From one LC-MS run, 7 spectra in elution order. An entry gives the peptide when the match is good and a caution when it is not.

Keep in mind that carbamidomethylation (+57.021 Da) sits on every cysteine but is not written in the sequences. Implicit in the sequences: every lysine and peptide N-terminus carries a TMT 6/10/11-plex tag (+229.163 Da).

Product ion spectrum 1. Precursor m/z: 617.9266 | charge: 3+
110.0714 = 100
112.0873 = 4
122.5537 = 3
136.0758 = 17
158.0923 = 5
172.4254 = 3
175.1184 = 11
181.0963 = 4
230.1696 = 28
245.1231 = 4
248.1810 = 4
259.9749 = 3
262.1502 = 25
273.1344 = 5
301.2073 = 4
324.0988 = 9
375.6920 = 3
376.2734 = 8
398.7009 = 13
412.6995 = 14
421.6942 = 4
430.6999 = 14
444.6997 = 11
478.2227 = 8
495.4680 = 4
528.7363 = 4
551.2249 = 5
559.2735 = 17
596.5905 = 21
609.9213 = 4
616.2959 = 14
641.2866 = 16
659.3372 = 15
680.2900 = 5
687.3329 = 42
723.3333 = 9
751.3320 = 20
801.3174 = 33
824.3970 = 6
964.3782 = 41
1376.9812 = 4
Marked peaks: 175.1184 y1 +R, 262.1502 y2 +S, 478.2227 y4 +SE, 641.2866 y5 +Y, 801.3174 y6 +C, 964.3782 y7 +Y, 551.2249 y8++ +H, 680.2900 b4, 751.3320 b5 +A, 444.6997 b6++ +H, 158.0923 y1-NH3, 245.1231 y2-NH3, 559.2735 b3-CH4SO, 616.2959 b4-CH4SO, 687.3329 b5-CH4SO, 723.3333 a5, 596.5905 precursor-CH4SO+++, 324.0988 int(YC), 110.0714 Imm-H, 112.0873 Imm-R-NH3, 136.0758 Imm-Y, 230.1696 cleaved tag
Top hit: MM[+15.9949]N[+0.9840]GAHYCYSESR - low, 55%; or M[+15.9949]MN[+0.9840]GAHYCYSESR - low, 40%
The fragments leave the site open.

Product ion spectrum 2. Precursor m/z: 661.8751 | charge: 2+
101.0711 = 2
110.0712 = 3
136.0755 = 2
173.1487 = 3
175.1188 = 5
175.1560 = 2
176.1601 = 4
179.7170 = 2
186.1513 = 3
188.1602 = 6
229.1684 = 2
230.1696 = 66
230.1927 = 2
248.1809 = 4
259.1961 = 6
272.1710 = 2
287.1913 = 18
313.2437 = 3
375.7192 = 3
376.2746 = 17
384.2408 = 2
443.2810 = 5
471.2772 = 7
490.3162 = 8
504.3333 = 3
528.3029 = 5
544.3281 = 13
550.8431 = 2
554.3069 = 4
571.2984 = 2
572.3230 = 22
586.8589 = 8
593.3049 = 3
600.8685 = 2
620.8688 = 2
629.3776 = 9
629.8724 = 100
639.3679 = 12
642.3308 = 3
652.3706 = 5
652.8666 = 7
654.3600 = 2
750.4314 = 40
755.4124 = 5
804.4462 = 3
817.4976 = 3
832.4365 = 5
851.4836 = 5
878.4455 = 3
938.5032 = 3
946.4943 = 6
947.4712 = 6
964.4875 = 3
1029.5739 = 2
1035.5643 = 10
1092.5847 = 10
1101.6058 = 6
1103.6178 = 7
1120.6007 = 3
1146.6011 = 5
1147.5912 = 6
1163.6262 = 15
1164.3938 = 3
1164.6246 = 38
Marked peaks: 376.2746 y1 +K, 490.3162 y2 +N, 750.4314 y4 +PY, 375.7192 y4++, 851.4836 y5 +T, 938.5032 y6 +S, 1035.5643 y7 +P, 287.1913 b1 +G, 384.2408 b2 +P, 471.2772 b3 +S, 572.3230 b4 +T, 832.4365 b6 +PY, 554.3069 b4-H2O, 259.1961 a1, 443.2810 a3, 544.3281 a4, 804.4462 a6, 652.3706 precursor-H2O++, 652.8666 precursor-NH3++, 136.0755 Imm-Y, 230.1696 cleaved tag
Top hit: GPSTPYNK via the M+1 peak - fairly high, 90%
Protein match: SWI/SNF related BAF chromatin remodeling complex subunit C2 (SMARCC2, A0A8V1A2V3); Residues whose order the peaks leave open: P5-Y6

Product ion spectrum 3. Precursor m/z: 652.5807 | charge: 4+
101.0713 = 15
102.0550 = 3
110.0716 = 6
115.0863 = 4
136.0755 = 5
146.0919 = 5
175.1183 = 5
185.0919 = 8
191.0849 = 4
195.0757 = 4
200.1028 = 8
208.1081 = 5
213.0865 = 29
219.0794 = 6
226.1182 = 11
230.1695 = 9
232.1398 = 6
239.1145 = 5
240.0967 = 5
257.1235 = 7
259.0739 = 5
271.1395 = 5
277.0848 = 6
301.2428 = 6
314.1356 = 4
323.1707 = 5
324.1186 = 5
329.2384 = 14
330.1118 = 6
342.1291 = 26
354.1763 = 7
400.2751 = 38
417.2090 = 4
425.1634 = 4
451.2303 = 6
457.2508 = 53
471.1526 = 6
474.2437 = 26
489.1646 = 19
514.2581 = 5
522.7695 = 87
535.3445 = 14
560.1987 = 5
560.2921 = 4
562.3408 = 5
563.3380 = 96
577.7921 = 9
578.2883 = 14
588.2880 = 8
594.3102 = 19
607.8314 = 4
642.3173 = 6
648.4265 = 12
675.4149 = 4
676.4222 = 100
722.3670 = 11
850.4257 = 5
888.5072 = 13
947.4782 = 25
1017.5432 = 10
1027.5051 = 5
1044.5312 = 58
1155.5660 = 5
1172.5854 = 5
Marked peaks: 175.1183 y1 +R, 232.1398 y2 +G, 457.2508 y4 +PQ, 594.3102 y5 +H, 722.3670 y6 +Q, 850.4257 y7 +Q, 947.4782 y8 +P, 474.2437 y8++, 1044.5312 y9 +P, 522.7695 y9++, 1172.5854 y10 +Q, 329.2384 b1 +V, 400.2751 b2 +A, 563.3380 b3 +Y, 676.4222 b4 +I, 888.5072 b6 +PD, 1017.5432 b7 +E, 1027.5051 y9-NH3, 514.2581 y9-NH3++, 1155.5660 y10-NH3, 578.2883 y10-NH3++, 642.3173 y11-NH3++, 301.2428 a1, 535.3445 a3, 648.4265 a4, 185.0919 int(PD-CO), 191.0849 int(M[+15.9949]A-CO), 200.1028 int(AQ), 213.0865 int(PD), 219.0794 int(M[+15.9949]A), 226.1182 int(QP), 257.1235 int(QQ), 259.0739 int(EM[+15.9949]-H2O), 271.1395 int(AAQ), 277.0848 int(EM[+15.9949]), 323.1707 int(QPP), 324.1186 int(PDE-H2O), 342.1291 int(PDE), 354.1763 int(QQP), 451.2303 int(QQPP), 489.1646 int(PDEM[+15.9949]), 560.1987 int(PDEM[+15.9949]A), 588.2880 int(PPQQH), 101.0713 Imm-Q, 102.0550 Imm-E, 110.0716 Imm-H, 136.0755 Imm-Y, 230.1695 cleaved tag
Top hit: VAYIPDEM[+15.9949]AAQQPPQQHPQGR via the M+1 peak - high, 99%
Protein match: Insulin-like growth factor 2 mRNA-binding protein 3 (IGF2BP3, Q5ZLP8); Residues whose order the peaks leave open: P5-D6, M8-Q11, P18-Q19

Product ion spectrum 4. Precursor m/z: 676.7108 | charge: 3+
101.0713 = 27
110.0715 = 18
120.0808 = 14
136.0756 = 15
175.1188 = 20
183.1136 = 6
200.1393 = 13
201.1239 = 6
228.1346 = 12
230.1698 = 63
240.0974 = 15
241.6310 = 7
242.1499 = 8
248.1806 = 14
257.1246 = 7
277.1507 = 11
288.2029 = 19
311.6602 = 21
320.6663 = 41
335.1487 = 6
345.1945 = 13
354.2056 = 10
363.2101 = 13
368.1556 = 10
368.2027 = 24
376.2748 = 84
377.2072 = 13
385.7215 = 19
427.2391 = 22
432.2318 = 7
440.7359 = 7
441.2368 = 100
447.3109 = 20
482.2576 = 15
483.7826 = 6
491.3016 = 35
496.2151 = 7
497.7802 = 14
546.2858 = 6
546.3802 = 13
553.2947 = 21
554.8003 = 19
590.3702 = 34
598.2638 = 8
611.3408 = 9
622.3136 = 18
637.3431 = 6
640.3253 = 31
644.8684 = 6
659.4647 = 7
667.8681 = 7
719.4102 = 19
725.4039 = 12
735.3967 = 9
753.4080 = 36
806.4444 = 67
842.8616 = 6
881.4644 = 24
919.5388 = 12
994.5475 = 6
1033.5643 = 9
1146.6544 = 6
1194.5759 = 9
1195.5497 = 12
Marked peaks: 376.2748 y1 +K, 491.3016 y2 +D, 590.3702 y3 +V, 719.4102 y4 +E, 806.4444 y5 +S, 919.5388 y6 +I, 1033.5643 y7 +N, 1146.6544 y8 +I, 345.1945 b1 +D, 482.2576 b2 +H, 241.6310 b2++, 553.2947 b3 +A, 277.1507 b3++, 640.3253 b4 +S, 320.6663 b4++, 753.4080 b5 +I, 377.2072 b5++, 881.4644 b6 +Q, 441.2368 b6++, 994.5475 b7 +I, 497.7802 b7++, 554.8003 b8++ +N, 611.3408 b9++ +I, 622.3136 b4-H2O, 311.6602 b4-H2O++, 735.3967 b5-H2O, 368.2027 b5-H2O++, 432.2318 b6-H2O++, 546.2858 b8-NH3++, 183.1136 int(SI-H2O), 200.1393 int(IN-CO), 201.1239 int(SI), 228.1346 int(IN), 242.1499 int(IQ), 101.0713 Imm-Q, 110.0715 Imm-H, 230.1698 cleaved tag
Top hit: DHASIQINISEVDK via the M+1 peak - high, 99%
Protein match: Small ribosomal subunit protein eS21 (RPS21, A0A8V0ZC45); Residues whose order the peaks leave open: none

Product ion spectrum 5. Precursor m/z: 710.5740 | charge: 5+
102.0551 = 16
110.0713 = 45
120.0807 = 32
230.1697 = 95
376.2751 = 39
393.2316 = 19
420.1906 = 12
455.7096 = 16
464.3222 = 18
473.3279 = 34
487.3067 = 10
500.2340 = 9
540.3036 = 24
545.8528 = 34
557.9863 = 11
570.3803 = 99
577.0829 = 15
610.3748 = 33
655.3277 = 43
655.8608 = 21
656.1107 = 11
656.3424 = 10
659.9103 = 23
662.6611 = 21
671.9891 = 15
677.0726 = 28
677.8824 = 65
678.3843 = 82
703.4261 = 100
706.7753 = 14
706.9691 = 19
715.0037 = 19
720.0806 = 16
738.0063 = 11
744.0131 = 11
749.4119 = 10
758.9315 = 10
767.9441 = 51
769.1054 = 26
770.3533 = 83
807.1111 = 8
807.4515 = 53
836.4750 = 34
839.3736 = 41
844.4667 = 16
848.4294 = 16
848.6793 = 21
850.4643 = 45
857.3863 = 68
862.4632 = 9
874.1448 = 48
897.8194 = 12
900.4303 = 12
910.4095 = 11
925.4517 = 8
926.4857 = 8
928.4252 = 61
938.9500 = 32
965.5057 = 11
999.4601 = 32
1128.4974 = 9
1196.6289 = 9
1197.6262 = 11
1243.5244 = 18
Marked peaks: 376.2751 y1 +K, 473.3279 y2 +P, 570.3803 y3 +P, 464.3222 y4++ +K, 545.8528 y5++ +Y, 610.3748 y6++ +E, 659.9103 y7++ +V, 703.4261 y8++ +S, 767.9441 y9++ +E, 836.4750 y10++ +H, 557.9863 y10+++, 677.0726 y11+++ +K, 720.0806 y12+++ +E, 769.1054 y13+++ +F, 807.4515 y14+++ +D, 850.4643 y15+++ +E, 874.1448 y16+++ +A, 897.8194 y17+++ +A, 393.2316 b1 +Y, 540.3036 b2 +F, 655.3277 b3 +D, 770.3533 b4 +D, 857.3863 b5 +S, 928.4252 b6 +A, 999.4601 b7 +A, 1128.4974 b8 +E, 1243.5244 b9 +D, 938.9500 b12++ +FEK, 671.9891 b13+++ +H, 715.0037 b14+++ +E, 744.0131 b15+++ +S, 839.3736 b5-H2O, 910.4095 b6-H2O, 900.4303 a6, 706.7753 precursor-H2O^5, 706.9691 precursor-NH3^5, 487.3067 int(EK), 102.0551 Imm-E, 110.0713 Imm-H, 120.0807 Imm-F, 230.1697 cleaved tag
Top hit: YFDDSAAEDFEKHESVEYKPPK via the M+1 peak - high, 99%
Residues whose order the peaks leave open: none

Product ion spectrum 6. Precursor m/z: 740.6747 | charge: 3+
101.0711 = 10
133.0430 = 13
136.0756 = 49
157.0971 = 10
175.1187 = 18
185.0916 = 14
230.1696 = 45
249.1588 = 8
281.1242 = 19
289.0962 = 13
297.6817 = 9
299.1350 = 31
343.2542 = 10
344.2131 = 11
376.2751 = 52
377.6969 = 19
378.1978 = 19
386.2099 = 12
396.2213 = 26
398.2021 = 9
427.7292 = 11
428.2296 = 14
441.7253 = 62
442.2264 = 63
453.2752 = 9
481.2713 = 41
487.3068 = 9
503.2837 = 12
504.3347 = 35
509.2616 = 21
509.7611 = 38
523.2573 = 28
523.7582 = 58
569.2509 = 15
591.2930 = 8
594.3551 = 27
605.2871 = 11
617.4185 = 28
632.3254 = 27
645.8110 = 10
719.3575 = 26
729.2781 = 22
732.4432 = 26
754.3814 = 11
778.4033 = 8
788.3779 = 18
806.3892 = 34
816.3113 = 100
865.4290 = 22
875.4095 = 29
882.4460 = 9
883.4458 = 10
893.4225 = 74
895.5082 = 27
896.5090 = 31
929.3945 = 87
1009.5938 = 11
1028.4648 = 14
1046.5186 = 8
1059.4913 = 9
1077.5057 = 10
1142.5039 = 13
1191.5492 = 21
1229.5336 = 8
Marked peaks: 175.1187 y1 +R, 569.2509 y4 +CFS, 729.2781 y5 +C, 816.3113 y6 +S, 929.3945 y7 +I, 1028.4648 y8 +V, 1142.5039 y9 +N, 1229.5336 y10 +S, 343.2542 b1 +L, 503.2837 b2 +C, 632.3254 b3 +E, 719.3575 b4 +S, 806.3892 b5 +S, 893.4225 b6 +S, 1077.5057 b8 +PS, 1191.5492 b9 +N, 788.3779 b5-H2O, 875.4095 b6-H2O, 1059.4913 b8-H2O, 865.4290 a6, 281.1242 int(PSN-H2O), 299.1350 int(PSN), 398.2021 int(PSNV), 133.0430 Imm-C(cam), 230.1696 cleaved tag
Top hit: LCESSSPSNVISCCFSR via the M+1 peak - high, 99%
Residues whose order the peaks leave open: C14-S16

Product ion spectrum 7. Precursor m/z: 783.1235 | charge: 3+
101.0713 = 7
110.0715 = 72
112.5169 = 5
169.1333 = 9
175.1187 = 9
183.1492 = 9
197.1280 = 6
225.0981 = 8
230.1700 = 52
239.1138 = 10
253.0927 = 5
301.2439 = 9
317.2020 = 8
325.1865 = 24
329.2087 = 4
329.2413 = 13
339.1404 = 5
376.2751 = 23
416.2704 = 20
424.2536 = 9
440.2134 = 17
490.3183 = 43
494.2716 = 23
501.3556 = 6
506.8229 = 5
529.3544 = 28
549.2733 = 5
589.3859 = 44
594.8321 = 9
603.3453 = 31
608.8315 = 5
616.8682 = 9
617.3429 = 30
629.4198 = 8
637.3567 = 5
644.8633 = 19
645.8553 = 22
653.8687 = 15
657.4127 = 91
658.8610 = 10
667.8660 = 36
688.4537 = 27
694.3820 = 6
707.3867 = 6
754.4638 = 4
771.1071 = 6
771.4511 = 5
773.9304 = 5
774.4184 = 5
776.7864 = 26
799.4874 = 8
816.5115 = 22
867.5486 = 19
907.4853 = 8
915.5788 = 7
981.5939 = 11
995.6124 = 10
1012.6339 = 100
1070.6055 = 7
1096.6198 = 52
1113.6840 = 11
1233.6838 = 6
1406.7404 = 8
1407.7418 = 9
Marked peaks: 376.2751 y1 +K, 490.3183 y2 +N, 589.3859 y3 +V, 688.4537 y4 +V, 816.5115 y5 +Q, 915.5788 y6 +V, 1012.6339 y7 +P, 506.8229 y7++, 1113.6840 y8 +T, 329.2413 b1 +V, 416.2704 b2 +S, 529.3544 b3 +I, 657.4127 b4 +Q, 754.4638 b5 +P, 867.5486 b6 +I, 981.5939 b7 +N, 1096.6198 b8 +D, 1233.6838 b9 +H, 617.3429 b9++, 667.8660 b10++ +T, 799.4874 y5-NH3, 995.6124 y7-NH3, 616.8682 y9-H2O++, 608.8315 b9-NH3++, 658.8610 b10-H2O++, 707.3867 b11-H2O++, 301.2439 a1, 501.3556 a3, 629.4198 a4, 776.7864 precursor-H2O+++, 169.1333 int(PV-CO), 197.1280 int(PV), 225.0981 int(DH-CO), 239.1138 int(HT), 253.0927 int(DH), 325.1865 int(PIN), 424.2536 int(PVQV), 440.2134 int(PIND), 101.0713 Imm-Q, 110.0715 Imm-H, 230.1700 cleaved tag
Top hit: VSIQPINDHTPVQVVNK via the M+1 peak - high, 99%
Protein match: Chondroitin sulfate proteoglycan 4 (CSPG4, A0A8V0ZIB9); Residues whose order the peaks leave open: none

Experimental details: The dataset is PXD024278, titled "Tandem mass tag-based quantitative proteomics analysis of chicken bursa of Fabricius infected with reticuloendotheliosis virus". The sample was obtained from Gallus gallus. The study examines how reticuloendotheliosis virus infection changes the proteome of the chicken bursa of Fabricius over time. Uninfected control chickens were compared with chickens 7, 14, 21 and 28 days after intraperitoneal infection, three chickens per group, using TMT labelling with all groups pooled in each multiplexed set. Recorded for this sample: strain: specific-pathogen-free chicken; material: bursa of Fabricius; fraction: 8. Proteins were subjected to digestion with trypsin. Precursors were fragmented using HCD; instrument: Q Exactive Plus.